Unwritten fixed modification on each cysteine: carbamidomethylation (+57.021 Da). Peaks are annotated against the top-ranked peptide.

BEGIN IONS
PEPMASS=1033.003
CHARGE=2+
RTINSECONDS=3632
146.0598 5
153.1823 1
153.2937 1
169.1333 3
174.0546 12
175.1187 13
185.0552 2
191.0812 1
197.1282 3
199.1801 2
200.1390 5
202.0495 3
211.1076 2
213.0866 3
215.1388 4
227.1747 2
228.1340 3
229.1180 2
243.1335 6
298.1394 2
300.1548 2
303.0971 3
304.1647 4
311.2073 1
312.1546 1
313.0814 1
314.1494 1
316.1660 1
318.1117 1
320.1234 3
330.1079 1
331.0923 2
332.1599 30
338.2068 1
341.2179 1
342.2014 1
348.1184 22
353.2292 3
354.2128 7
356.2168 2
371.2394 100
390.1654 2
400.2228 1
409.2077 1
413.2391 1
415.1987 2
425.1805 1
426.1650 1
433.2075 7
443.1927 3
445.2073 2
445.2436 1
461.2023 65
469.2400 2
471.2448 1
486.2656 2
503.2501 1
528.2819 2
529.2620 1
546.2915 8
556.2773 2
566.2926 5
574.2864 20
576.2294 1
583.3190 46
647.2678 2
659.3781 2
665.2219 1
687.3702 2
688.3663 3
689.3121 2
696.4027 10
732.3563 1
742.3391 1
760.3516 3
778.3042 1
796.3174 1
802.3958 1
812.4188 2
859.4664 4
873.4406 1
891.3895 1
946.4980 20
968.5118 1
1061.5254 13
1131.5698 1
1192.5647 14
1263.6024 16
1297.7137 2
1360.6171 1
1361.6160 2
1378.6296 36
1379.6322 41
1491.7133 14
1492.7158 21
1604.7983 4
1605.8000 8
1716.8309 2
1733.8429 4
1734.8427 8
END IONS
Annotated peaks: {"371.2394": "y3+", "461.2023": "b3+", "583.3190": "y5+", "1379.6322": "y12+ isotope", "1378.6296": "y12+", "332.1599": "b2+", "348.1184": "int(W[Dioxidation]E)", "1492.7158": "y13+ isotope", "574.2864": "b4+", "946.4980": "y8+", "1263.6024": "y11+", "1192.5647": "y10+", "1491.7133": "y13+", "1061.5254": "y9+", "175.1187": "y1+", "696.4027": "y6+", "546.2915": "a4+", "1734.8427": "y15+ isotope", "354.2128": "y3-NH3+", "433.2075": "a3+", "243.1335": "int(EL)", "566.2926": "y5-NH3+", "304.1647": "a2+", "215.1388": "int(EL-CO)", "859.4664": "y7+", "1733.8429": "y15+", "1604.7983": "y14+", "320.1234": "int(W[Dioxidation]E-CO)", "169.1333": "int(PV-CO)", "213.0866": "int(PD)", "443.1927": "b3-H2O+", "197.1282": "int(PV)", "353.2292": "y3-H2O+", "300.1548": "int(IDA)", "356.2168": "int(ELI)", "687.3702": "b5+", "1361.6160": "y12-H2O+ isotope", "227.1747": "int(LI)", "199.1801": "int(LI-CO)", "486.2656": "y4+", "229.1180": "int(ID)", "469.2400": "y4-NH3+", "556.2773": "b4-H2O+", "659.3781": "a5+", "312.1546": "int(DPV)", "873.4406": "b7+", "1360.6171": "y12-H2O+", "318.1117": "int(DAM)", "471.2448": "int(ELID)", "342.2014": "int(LID)", "409.2077": "int(PDPV)", "314.1494": "b2-H2O+", "413.2391": "int(LIDA)", "338.2068": "int(ELI-H2O)", "330.1079": "int(W[Dioxidation]E-H2O)", "802.3958": "b6+"}
Ranked matches:
- IW[Dioxidation]ELIDAMDSYIPDPVR (0.90)
Molecular formula: C93H141N21O30S | Monoisotopic mass: 2063.9874 Da | Share of listed intensity explained: 86% | Backbone bonds with an ion: 14 of 16 | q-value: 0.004 | From protein: Elongation factor Tu (tuf, B5Y989) | Location: 199-215 | Taxon: Coprothermobacter proteolyticus | Stretches of unproven order: I1-W2, P15-V16

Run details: Recorded for this sample: organism: SEM1b microbial consortium (Ruminiclostridium thermocellum, Coprothermobacter proteolyticus, Methanothermobacter thermautotrophicus and others); material: cells from culture; medium: spruce cellulose medium; time: 13 h. Protease: trypsin. MS2 spectra: HCD, acquired on Q Exactive.